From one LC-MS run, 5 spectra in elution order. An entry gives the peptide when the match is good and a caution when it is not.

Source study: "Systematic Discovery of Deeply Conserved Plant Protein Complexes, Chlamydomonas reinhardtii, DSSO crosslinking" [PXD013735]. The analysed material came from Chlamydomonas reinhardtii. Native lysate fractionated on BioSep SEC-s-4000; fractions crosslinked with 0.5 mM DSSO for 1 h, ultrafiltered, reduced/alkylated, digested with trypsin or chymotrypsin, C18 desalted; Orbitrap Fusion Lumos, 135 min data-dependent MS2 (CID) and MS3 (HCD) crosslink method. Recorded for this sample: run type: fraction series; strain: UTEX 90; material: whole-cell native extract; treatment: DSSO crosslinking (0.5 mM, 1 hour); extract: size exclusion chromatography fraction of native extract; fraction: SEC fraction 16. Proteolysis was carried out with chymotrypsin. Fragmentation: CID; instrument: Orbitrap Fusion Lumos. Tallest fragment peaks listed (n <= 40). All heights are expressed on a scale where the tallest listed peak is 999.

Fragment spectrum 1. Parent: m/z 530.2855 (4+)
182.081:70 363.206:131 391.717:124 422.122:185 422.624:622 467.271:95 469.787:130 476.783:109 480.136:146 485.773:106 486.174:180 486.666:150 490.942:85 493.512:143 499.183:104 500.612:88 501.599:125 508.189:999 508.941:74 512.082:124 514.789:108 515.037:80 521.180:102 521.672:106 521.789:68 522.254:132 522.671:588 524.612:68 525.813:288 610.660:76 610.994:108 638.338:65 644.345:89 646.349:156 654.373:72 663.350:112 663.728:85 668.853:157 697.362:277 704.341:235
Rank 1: AAARAAAAAGGGGGGGRSTKNILY (low)
Precursor neutral mass: 2117.113 Da
Explained peaks: y1 182.08, y14++ 668.85, y15++ 697.36, b8 654.37, b9++ 363.21, b10++ 391.72, b23+++ 646.35

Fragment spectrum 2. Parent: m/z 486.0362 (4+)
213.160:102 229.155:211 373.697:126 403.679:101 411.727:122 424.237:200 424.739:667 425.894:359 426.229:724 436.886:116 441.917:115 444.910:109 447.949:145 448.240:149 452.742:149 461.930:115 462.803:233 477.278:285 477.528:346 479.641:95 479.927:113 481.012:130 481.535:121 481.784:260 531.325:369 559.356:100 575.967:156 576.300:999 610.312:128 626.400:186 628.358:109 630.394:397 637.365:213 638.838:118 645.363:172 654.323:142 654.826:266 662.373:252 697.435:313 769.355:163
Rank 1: NKKPTVTSREIQTAVRL (low)
Precursor neutral mass: 1940.116 Da
Explained peaks: y5 559.36, y11++ 637.37, y11-H2O++ 628.36, precursor-H2O++++ 481.54, precursor-NH3++++ 481.78

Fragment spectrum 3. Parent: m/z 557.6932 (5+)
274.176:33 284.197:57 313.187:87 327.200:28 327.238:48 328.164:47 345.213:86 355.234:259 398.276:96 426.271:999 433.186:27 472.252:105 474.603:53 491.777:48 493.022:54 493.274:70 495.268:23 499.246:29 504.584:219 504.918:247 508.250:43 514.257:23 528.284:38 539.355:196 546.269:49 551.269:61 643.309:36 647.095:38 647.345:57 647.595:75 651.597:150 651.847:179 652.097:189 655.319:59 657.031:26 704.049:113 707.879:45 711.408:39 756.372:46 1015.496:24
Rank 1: REM[Oxidation]IESGVIKLGDKRGESKC[Carbamidomethyl]TLVY (low)
Precursor neutral mass: 2783.430 Da
Explained peaks: y5 655.32, y13+++ 504.92, y19+++ 704.05, b3 433.19, b4 546.27

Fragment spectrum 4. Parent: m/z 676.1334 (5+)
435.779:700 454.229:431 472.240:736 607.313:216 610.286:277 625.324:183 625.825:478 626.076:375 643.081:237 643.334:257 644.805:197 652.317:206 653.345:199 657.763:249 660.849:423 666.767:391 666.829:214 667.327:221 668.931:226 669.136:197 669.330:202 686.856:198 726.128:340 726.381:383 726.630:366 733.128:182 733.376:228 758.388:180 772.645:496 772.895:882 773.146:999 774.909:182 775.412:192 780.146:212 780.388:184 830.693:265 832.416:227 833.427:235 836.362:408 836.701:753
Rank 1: C[Carbamidomethyl]EGEPIKREDEEKLDEVGYDDIGGVRKQL (low)
Precursor neutral mass: 3375.631 Da
Explained peaks: y8++ 435.78, y12++ 660.85, y14++ 774.91, y15++ 832.42, b15+++ 610.29, b21+++ 836.36, y14++ iso1 775.41, b21+++ iso1 836.70

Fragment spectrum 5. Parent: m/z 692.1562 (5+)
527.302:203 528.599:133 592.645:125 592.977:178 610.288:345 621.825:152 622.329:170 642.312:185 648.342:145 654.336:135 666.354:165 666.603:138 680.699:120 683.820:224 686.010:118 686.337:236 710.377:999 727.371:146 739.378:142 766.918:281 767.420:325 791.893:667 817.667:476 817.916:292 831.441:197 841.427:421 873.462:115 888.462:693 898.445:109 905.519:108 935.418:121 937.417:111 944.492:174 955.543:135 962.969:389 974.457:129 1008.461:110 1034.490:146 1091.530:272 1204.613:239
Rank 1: NC[Carbamidomethyl]GLRKVWLDPNEVNEISM[Oxidation]ANSRQNVRKL (fairly high)
Protein's organism: Chlamydomonas reinhardtii
Precursor neutral mass: 3455.745 Da
Order taken from the database: N1-D10, P11-N12, S18-L29
Explained peaks: y12++ 710.38, y13++ 766.92, y14++ 831.44, y15++ 888.46, y15+++ 592.65, b10++ 621.83, b12++ 727.37, b13++ 791.89, b14++ 841.43, b15++ 898.45, b16++ 962.97, b16+++ 642.31, y15+++ iso1 592.98, b10++ iso1 622.33, y13++ iso1 767.42